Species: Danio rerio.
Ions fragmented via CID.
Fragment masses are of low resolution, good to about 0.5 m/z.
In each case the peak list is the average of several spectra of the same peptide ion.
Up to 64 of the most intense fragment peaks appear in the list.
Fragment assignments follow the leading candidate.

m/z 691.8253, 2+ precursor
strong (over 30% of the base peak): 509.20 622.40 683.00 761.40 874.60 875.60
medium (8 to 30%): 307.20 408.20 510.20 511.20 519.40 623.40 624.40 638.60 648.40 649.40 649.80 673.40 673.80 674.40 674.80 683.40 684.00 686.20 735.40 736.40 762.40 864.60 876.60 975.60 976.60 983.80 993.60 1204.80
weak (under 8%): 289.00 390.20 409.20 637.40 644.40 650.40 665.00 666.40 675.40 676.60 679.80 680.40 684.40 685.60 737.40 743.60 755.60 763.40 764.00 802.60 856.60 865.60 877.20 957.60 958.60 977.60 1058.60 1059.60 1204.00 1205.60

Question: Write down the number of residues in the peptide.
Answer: Length: 11 residues.

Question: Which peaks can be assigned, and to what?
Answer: {"y7": 874.60, "b4": 509.20, "y6": 761.40, "b5": 622.40, "y7 isotope": 875.60, "parent-H2O 2+": 683.00, "y6 isotope": 762.40, "y5": 648.40, "b4 isotope": 510.20, "b6": 735.40, "b5 isotope": 623.40, "b6 isotope": 736.40, "b7": 864.60, "y4": 519.40, "b8": 993.60, "y5 isotope": 649.40, "y7-H2O": 856.60, "y3": 390.20, "b7 isotope": 865.60}

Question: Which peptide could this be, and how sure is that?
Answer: EYESIIEETNR
Reliability: secure, 99%

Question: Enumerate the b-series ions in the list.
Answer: b4, b5, b6, b7 and b8.

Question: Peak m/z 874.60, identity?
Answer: mz=874.60; ion=y7; description=the last 7 residues (IIEETNR), charge 1+